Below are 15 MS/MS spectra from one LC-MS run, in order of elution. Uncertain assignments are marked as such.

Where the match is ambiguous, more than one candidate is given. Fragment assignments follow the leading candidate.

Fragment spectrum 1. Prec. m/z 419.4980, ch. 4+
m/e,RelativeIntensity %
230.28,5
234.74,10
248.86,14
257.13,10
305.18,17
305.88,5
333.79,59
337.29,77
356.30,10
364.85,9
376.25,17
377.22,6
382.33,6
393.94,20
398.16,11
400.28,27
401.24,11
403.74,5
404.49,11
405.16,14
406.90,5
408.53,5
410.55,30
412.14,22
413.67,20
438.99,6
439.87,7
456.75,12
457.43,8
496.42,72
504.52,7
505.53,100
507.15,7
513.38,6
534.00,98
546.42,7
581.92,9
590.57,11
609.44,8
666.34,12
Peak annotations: 248.86 = b2^2, 257.13 = y2^2, 305.18 = b3^2 or y7^3, 333.79 = b4^2, 337.29 = y8^3, 364.85 = y5^2, 376.25 = y1, 377.22 = y1+i, 382.33 = b5^2, 400.28 = y6^2, 438.99 = b6^2, 456.75 = y7^2, 496.42 = b2 or y8-H2O^2, 505.53 = y8^2, 513.38 = y2, 534.00 = y9^2, 546.42 = b9^2, 590.57 = y10^2, 609.44 = b3, 666.34 = b4
ID: [TMT6plex]-EHLGPLASGAHK[TMT6plex]
Certainty: 0.99
Other candidates: -
Chemical formula: C69[13C]8H125N19[15N]2O20
Precursor error: +0.6 ppm
Share of listed intensity explained: 72%
Bond coverage: 9 of 11
Precursor neutral mass: 1673.963 Da

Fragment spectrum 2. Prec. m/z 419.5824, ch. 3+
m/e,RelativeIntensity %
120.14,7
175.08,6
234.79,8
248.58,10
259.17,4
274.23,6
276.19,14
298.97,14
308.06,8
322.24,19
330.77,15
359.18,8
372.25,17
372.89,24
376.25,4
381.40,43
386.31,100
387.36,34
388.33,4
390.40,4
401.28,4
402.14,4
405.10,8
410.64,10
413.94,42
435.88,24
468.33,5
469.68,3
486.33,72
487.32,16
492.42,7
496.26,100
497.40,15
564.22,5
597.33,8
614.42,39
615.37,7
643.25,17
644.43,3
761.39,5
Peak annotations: 120.14 = F immonium, 175.08 = y1, 248.58 = b2^2, 274.23 = y2, 322.24 = b3^2, 359.18 = b1, 372.89 = y6-NH3^2, 381.40 = y6^2, 386.31 = b4^2, 413.94 = prec-H2O^3, 435.88 = b5^2, 486.33 = y4, 487.32 = y4+i, 492.42 = b6^2, 496.26 = b2, 497.40 = b2+i, 597.33 = y5-NH3, 614.42 = y5, 643.25 = b3, 644.43 = b3+i, 761.39 = y6
ID: [TMT6plex]-EHFQVLVR
Certainty: 0.99
Other candidates: -
Chemical formula: C55[13C]4H94N15[15N]O14
Precursor error: +1.1 ppm
Share of listed intensity explained: 77%
Bond coverage: 7 of 7
Precursor neutral mass: 1255.725 Da

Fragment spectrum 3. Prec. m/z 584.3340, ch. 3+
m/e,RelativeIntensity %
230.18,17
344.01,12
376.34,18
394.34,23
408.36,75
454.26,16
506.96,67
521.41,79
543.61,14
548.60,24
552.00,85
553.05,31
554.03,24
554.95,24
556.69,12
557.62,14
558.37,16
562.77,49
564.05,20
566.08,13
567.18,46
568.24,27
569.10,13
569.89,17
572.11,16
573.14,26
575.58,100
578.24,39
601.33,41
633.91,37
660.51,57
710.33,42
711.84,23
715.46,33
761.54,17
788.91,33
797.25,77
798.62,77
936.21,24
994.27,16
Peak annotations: 344.01 = b2^2, 408.36 = b3^2, 521.41 = b5^2, 569.89 = b6^2, 578.24 = prec-H2O^3, 633.91 = b7^2, 710.33 = y5, 711.84 = y9^2, 715.46 = b8^2, 788.91 = b9^2, 936.21 = y7
ID: [TMT6plex]-VK[TMT6plex]EPEPQYFR
Certainty: 0.99
Other candidates: -
Chemical formula: C76[13C]8H129N17[15N]2O21
Precursor error: -1.0 ppm
Share of listed intensity explained: 30%
Bond coverage: 8 of 9
Precursor neutral mass: 1749.980 Da

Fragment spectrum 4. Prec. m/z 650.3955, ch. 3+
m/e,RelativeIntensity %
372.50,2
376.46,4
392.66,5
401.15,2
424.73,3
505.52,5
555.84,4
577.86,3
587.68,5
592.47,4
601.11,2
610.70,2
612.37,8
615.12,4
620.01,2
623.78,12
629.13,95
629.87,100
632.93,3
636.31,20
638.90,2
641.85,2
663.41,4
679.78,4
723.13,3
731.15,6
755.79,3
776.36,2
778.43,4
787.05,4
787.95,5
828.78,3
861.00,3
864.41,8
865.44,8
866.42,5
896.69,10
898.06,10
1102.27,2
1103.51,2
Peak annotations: 376.46 = y1, 505.52 = y2, 587.68 = b6^2, 592.47 = y3, 663.41 = y4, 679.78 = b8^2, 723.13 = b9^2, 787.05 = y10^2
ID: [TMT6plex]-M[Oxidation]IK[TMT6plex]PQTLASEK[TMT6plex]
Certainty: 0.90
Other candidates: -
Chemical formula: C78[13C]12H156N17[15N]3O24S
Precursor error: +0.6 ppm
Share of listed intensity explained: 9%
Bond coverage: 6 of 10
Precursor neutral mass: 1948.165 Da

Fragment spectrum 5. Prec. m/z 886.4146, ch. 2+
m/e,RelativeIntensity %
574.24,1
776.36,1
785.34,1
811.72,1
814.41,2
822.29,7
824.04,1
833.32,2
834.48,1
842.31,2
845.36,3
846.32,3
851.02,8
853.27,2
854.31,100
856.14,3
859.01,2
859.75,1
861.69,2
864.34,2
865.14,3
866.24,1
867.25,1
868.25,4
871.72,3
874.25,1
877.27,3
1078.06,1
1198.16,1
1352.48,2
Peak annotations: 865.14 = b5, 866.24 = b5+i, 877.27 = prec-H2O^2
ID: [TMT6plex]-NTEMC[Carbamidomethyl]NVMM[Oxidation]QLR
Certainty: 0.45
Other candidates: [TMT6plex]-NTEMC[Carbamidomethyl]NVM[Oxidation]MQLR 0.40; none of these 0.15
These differ only in where the modification sits.
Precursor neutral mass: 1770.815 Da

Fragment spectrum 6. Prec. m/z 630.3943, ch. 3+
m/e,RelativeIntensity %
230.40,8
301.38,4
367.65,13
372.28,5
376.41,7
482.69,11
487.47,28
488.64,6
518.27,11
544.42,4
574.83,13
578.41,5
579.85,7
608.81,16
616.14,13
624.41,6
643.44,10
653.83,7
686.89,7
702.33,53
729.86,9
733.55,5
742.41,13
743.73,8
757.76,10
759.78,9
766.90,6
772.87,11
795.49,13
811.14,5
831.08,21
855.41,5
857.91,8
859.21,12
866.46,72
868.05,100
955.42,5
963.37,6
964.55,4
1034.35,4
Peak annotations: 376.41 = y1, 487.47 = y2-H2O, 488.64 = y2-H2O+i, 518.27 = y5^2, 574.83 = y6^2, 643.44 = b4, 742.41 = b5, 757.76 = b10^2, 855.41 = b6
ID: [TMT6plex]-LNADVLK[TMT6plex]TAEK[TMT6plex]
Certainty: 0.90
Other candidates: -
Chemical formula: C76[13C]12H152N17[15N]3O24
Precursor error: +0.5 ppm
Share of listed intensity explained: 18%
Bond coverage: 4 of 10
Precursor neutral mass: 1888.161 Da

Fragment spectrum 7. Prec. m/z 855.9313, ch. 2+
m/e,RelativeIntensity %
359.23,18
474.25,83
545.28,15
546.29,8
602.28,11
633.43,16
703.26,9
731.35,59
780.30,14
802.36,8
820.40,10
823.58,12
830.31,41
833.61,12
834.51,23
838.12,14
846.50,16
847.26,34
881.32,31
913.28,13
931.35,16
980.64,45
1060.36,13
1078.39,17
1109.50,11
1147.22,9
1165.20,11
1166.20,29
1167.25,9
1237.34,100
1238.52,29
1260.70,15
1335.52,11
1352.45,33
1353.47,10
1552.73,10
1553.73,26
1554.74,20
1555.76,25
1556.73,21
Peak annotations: 359.23 = b1, 474.25 = b2, 545.28 = b3, 602.28 = b4, 633.43 = y6, 703.26 = a5, 731.35 = b5, 780.30 = y7, 802.36 = a6, 830.31 = b6, 847.26 = prec-H2O^2, 881.32 = y8, 913.28 = b7-H2O, 931.35 = b7, 980.64 = y9, 1060.36 = b8-H2O, 1078.39 = b8, 1109.50 = y10, 1237.34 = y12, 1238.52 = y12+i, 1335.52 = b11, 1352.45 = y13, 1353.47 = y13+i
ID: [TMT6plex]-EDAGEVTFSLGNSR
Certainty: 0.99
Other candidates: -
Chemical formula: C69[13C]4H116N19[15N]O27
Precursor error: +3.3 ppm
Share of listed intensity explained: 70%
Bond coverage: 9 of 13
Precursor neutral mass: 1709.848 Da

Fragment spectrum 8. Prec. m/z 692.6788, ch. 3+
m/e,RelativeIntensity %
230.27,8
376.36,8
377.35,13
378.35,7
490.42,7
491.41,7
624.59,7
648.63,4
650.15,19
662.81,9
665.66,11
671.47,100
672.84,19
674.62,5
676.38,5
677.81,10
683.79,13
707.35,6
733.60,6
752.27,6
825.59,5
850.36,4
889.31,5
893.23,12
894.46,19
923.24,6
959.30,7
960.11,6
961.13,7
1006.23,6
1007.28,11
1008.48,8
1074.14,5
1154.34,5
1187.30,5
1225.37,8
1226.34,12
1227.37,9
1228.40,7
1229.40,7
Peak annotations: 230.27 = b3^2, 662.81 = b10^2, 752.27 = y6, 889.31 = y7
ID: [TMT6plex]-DGGLQNMELHGM[Oxidation]IM[Oxidation]LR
Certainty: 0.90
Other candidates: -
Chemical formula: C83[13C]4H147N24[15N]O27S3
Precursor error: -0.9 ppm
Share of listed intensity explained: 6%
Bond coverage: 3 of 15
Precursor neutral mass: 2075.015 Da

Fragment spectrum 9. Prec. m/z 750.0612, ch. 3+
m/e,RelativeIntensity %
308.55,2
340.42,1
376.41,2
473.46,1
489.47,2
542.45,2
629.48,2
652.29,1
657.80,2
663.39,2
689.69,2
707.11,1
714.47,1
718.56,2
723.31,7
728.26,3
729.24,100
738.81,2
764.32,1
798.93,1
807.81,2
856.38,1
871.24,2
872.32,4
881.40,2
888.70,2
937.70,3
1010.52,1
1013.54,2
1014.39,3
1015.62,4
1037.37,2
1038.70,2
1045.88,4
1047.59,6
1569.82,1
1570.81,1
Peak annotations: 629.48 = b4, 728.26 = b11^2, 871.24 = b6
ID: [TMT6plex]-NEGVIEFVSYSDM[Oxidation]K[TMT6plex]R
Certainty: 0.90
Other candidates: -
Chemical formula: C93[13C]8H160N22[15N]2O31S
Precursor error: +0.3 ppm
Share of listed intensity explained: 4%
Bond coverage: 3 of 14
Precursor neutral mass: 2247.162 Da

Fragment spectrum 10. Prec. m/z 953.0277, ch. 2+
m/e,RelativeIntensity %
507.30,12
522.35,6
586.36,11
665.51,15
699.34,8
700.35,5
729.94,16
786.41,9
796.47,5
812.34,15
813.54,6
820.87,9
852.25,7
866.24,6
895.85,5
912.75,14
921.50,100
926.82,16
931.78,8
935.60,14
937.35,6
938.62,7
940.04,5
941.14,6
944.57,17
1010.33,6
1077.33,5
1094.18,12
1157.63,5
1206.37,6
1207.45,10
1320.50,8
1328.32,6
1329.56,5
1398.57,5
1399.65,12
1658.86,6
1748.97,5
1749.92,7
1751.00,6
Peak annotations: 507.30 = y2, 586.36 = b3, 699.34 = b4, 812.34 = b5, 813.54 = b5+i, 1398.57 = b10
ID: [TMT6plex]-NLEILQNQTDMK[TMT6plex]
Certainty: 0.90
Other candidates: -
Chemical formula: C76[13C]8H143N19[15N]2O26S
Precursor error: -1.8 ppm
Share of listed intensity explained: 13%
Bond coverage: 4 of 11
Precursor neutral mass: 1904.041 Da

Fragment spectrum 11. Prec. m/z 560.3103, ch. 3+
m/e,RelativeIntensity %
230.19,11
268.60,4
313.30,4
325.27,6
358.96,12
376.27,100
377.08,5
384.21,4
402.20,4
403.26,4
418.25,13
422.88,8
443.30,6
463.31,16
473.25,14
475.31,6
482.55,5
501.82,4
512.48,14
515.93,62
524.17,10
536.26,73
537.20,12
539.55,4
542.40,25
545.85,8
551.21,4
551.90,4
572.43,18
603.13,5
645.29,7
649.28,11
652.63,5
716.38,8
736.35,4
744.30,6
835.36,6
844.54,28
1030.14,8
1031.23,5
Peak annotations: 268.60 = y2^2, 325.27 = y3^2, 358.96 = b4^2, 376.27 = y1, 377.08 = y1+i, 418.25 = y4^2, 422.88 = b5^2, 443.30 = b2, 482.55 = y5^2, 515.93 = b6^2, 536.26 = y2, 537.20 = y2+i, 572.43 = b7^2, 603.13 = b3, 649.28 = y3, 716.38 = b4, 835.36 = y4, 844.54 = b5
ID: [TMT6plex]-VNC[Carbamidomethyl]IQWIC[Carbamidomethyl]K[TMT6plex]
Certainty: 0.99
Other candidates: -
Chemical formula: C69[13C]8H125N17[15N]2O18S2
Precursor error: -0.6 ppm
Share of listed intensity explained: 69%
Bond coverage: 7 of 8
Precursor neutral mass: 1677.909 Da

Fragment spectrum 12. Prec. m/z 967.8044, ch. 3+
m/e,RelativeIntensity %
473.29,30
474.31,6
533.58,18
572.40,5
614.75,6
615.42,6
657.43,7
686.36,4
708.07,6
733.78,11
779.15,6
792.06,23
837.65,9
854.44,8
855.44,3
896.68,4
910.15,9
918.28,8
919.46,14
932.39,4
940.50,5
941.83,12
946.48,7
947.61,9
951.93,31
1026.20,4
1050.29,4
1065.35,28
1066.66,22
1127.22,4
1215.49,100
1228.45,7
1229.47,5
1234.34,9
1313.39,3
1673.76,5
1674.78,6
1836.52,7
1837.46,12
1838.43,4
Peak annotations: 473.29 = y2, 474.31 = y2+i, 533.58 = y8^2, 572.40 = y3, 614.75 = y9^2, 686.36 = y4, 837.65 = b12^2, 854.44 = y6, 855.44 = y6+i, 910.15 = b13-H2O^2 or b13-NH3^2, 1026.20 = b6, 1065.35 = y8, 1127.22 = b7, 1215.49 = b19^2, 1228.45 = y9, 1229.47 = y9+i, 1313.39 = b9, 1673.76 = b12, 1674.78 = b12+i, 1836.52 = b13
ID: [TMT6plex]-VFC[Carbamidomethyl]NM[Oxidation]ETGETC[Carbamidomethyl]VYPNPANVPK[TMT6plex]
Certainty: 0.90
Other candidates: -
Chemical formula: C120[13C]8H199N29[15N]2O39S3
Precursor error: +0.0 ppm
Share of listed intensity explained: 57%
Bond coverage: 9 of 20
Precursor neutral mass: 2900.391 Da

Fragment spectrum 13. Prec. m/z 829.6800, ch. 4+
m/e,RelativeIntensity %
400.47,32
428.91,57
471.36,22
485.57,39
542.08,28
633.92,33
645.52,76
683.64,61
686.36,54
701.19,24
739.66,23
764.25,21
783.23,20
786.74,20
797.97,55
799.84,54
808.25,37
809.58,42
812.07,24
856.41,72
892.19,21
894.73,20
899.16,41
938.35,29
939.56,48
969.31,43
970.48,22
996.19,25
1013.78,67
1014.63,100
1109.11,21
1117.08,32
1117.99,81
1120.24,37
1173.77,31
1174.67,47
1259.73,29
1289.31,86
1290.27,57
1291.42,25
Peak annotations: 471.36 = b3, 542.08 = b9^2, 686.36 = b5, 764.25 = y5, 783.23 = y17^3, 856.41 = b7, 892.19 = y6, 899.16 = b13^2, 1117.99 = y16^2, 1120.24 = b17^2, 1173.77 = y17^2, 1289.31 = y10, 1290.27 = y10+i
ID: [TMT6plex]-AVASQLGLLDEIK[TMT6plex]TEPDNAQEYC[Carbamidomethyl]HR
Certainty: 0.99
Other candidates: -
Chemical formula: C137[13C]8H233N37[15N]2O47S
Precursor error: -1.9 ppm
Share of listed intensity explained: 34%
Bond coverage: 10 of 24
Precursor neutral mass: 3314.691 Da

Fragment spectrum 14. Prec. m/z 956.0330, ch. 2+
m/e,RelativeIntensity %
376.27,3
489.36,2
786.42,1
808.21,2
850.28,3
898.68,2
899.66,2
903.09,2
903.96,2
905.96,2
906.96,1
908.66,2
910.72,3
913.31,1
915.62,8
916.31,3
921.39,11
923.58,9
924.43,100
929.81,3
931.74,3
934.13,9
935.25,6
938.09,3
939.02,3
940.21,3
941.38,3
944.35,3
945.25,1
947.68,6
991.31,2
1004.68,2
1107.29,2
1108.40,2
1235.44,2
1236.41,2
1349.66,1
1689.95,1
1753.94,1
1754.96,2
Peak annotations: 376.27 = y1, 944.35 = y6, 945.25 = y6+i, 947.68 = prec-NH3^2
ID: [TMT6plex]-WM[Oxidation]IQYNNLNLK[TMT6plex]
Certainty: 0.90
Other candidates: -
Chemical formula: C82[13C]8H141N19[15N]2O22S
Precursor error: +1.3 ppm
Share of listed intensity explained: 6%
Bond coverage: 2 of 10
Precursor neutral mass: 1910.051 Da

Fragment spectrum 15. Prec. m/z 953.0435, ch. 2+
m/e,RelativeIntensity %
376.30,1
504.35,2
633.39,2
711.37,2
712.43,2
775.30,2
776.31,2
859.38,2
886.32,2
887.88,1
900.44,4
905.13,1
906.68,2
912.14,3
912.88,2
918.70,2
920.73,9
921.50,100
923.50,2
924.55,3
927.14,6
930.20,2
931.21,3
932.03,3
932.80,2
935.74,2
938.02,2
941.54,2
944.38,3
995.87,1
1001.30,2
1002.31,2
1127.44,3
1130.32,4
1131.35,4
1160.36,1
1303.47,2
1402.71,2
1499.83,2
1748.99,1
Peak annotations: 504.35 = y2, 633.39 = y3, 775.30 = b5, 859.38 = y5, 886.32 = b6-H2O
ID: [TMT6plex]-IM[Oxidation]LGDEAALLEQK[TMT6plex]
Certainty: 0.90
Other candidates: -
Chemical formula: C78[13C]8H147N17[15N]2O26S
Precursor error: +1.6 ppm
Share of listed intensity explained: 5%
Bond coverage: 4 of 12
Precursor neutral mass: 1904.072 Da

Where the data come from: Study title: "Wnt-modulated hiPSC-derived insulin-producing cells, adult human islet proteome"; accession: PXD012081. The sample comes from Homo sapiens. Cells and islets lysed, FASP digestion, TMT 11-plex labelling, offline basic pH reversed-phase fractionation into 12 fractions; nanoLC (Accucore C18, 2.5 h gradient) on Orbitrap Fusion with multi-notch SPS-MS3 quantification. Sample conditions: run type: fraction series; material: hiPSC-derived pancreatic endocrine cells and adult pancreatic islets (mixed in TMT pool); extract: basic pH reversed-phase peptide fraction. The digestion used trypsin. Instrument: Orbitrap Fusion (fragmentation by CID). Low-resolution MS/MS; allow 0.5 m/z on fragment masses.